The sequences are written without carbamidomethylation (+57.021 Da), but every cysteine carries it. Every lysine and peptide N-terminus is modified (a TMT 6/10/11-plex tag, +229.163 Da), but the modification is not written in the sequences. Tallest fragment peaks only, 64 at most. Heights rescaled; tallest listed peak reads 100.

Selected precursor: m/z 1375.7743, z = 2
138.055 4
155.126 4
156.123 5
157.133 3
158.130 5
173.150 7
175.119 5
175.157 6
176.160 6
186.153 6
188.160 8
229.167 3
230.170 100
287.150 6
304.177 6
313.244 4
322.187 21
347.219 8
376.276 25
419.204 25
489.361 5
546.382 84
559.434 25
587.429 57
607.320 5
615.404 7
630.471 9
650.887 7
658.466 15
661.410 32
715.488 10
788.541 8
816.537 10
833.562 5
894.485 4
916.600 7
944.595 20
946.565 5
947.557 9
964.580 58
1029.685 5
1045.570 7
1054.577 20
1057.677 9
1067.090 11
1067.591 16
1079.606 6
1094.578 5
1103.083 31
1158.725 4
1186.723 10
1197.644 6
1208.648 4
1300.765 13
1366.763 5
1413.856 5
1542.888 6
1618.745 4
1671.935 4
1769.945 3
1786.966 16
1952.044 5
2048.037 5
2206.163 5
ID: KAGTQIENIEEDFRDGLK
How sure: firm
Alternative assignments: none
Modified residues: only the fixed ones; Molecular formula: C112[13C]12H203N28[15N]3O38; Theoretical neutral mass: 2749.5219 Da; Matched intensity: 76%; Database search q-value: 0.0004; Taxon: Mus musculus; Observed mass: 2749.534 Da
Annotated peaks:
mz,ion
230.170,cleaved tag
546.382,y3
964.580,y6
587.429,b1
661.410,y4
1103.083,b15++
419.204,int DFR
559.434,a1
376.276,y1
944.595,b5
1786.966,b12
658.466,b2
1300.765,b8
1186.723,b7
715.488,b3
816.537,b4
1057.677,b6
947.557,y6-NH3
630.471,a2
788.541,a4
1045.570,b14++
916.600,a5
304.177,int FR
1079.606,y7
1542.888,b10
946.565,y6-H2O
1413.856,b9
1094.578,b15-NH3++
1366.763,precursor-H2O++
1029.685,a6
489.361,y2
1158.725,a7
1208.648,y8
1671.935,b11
1769.945,b12-NH3

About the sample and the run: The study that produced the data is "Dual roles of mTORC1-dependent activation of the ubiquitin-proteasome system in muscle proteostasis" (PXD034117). Sample: Mus musculus. The sample: material: skeletal muscle. The proteins had been digested by trypsin. Instrument of acquisition: Q Exactive HF.